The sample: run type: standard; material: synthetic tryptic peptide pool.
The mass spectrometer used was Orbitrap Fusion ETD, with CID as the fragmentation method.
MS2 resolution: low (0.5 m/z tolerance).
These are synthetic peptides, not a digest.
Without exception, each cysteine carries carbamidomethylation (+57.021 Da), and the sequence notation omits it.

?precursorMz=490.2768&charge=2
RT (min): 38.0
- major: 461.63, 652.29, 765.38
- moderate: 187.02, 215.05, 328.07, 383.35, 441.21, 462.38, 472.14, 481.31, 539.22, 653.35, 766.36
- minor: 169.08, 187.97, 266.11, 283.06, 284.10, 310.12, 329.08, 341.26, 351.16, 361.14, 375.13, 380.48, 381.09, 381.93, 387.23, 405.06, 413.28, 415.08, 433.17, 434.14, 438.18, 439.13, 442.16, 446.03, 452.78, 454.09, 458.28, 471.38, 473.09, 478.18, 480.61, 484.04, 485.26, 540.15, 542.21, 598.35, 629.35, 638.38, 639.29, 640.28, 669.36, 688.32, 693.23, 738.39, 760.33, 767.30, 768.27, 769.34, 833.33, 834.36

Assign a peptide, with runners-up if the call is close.
1. DVLLTSGFK 99%

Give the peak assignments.
y3 = 351.16; y4 = 438.18; y5 = 539.22; y6 = 652.29; y7 = 765.38; y7 2+ = 383.35; b2 = 215.05; b3 = 328.07; b4 = 441.21; b5 = 542.21; b8 = 833.33; b3-H2O = 310.12; a2 = 187.02; precursor-H2O 2+ = 481.31; y4 isotope = 439.13; b4 isotope = 442.16; y5 isotope = 540.15; y6 isotope = 653.35; y7 isotope = 766.36; b8 isotope = 834.36

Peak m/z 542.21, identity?
The peak at m/z 542.21 belongs to b5, i.e. the first 5 residues (DVLLT), charge 1+.